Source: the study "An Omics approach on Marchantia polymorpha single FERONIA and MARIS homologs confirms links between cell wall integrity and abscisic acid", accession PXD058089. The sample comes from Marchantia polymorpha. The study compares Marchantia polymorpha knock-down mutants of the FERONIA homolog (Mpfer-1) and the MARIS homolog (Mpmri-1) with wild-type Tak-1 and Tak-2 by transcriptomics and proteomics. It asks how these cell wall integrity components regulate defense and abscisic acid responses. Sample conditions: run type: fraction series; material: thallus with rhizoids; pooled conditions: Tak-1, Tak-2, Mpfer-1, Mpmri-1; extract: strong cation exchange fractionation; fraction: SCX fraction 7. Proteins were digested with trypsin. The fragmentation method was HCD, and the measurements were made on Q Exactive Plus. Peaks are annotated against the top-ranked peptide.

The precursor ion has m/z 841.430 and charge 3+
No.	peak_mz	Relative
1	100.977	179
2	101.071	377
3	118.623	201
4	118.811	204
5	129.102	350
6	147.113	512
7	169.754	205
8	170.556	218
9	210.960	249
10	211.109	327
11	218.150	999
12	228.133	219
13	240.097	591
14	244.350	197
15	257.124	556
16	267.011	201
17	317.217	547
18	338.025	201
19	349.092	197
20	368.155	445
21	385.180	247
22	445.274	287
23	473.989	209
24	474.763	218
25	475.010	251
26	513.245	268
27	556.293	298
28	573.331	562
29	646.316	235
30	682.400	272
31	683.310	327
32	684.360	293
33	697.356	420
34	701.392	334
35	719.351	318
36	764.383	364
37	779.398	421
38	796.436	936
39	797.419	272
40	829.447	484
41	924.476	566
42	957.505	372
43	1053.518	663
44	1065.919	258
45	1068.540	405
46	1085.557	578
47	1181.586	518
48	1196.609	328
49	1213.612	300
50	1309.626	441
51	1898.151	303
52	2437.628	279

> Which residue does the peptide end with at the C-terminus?
K, that is, lysine.

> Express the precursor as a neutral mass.
2521.268 Da, i.e. (m/z − 1.00728) × 3.

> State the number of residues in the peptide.
Number of residues: 21.

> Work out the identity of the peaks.
147.113 y1 | 218.150 y2 | 317.217 y3 | 445.274 y4 | 573.331 y5 | 701.392 y6 | 829.447 y7 | 957.505 y8 | 1085.557 y9 | 1213.612 y10 | 697.356 b6 | 796.436 b7 | 924.476 b8 | 1053.518 b9 | 1181.586 b10 | 1309.626 b11 | 719.351 b12++ | 129.102 y1-H2O | 684.360 y6-NH3 | 1068.540 y9-NH3 | 1196.609 y10-NH3 | 240.097 b2-H2O | 779.398 b7-NH3 | 646.316 b11-H2O++ | 101.071 a1 | 228.133 int. VQ | 257.124 int. QQ | 385.180 int. QQQ

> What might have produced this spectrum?
1. QERPSVVQEQQQQQQQQQVAK, probability 99%

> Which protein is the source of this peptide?
Auxin-responsive protein (Mp_6g05000, A0AAF6BNN5), residues 330 to 350.

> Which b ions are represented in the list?
b6, b7, b8, b9, b10, b11 and b12.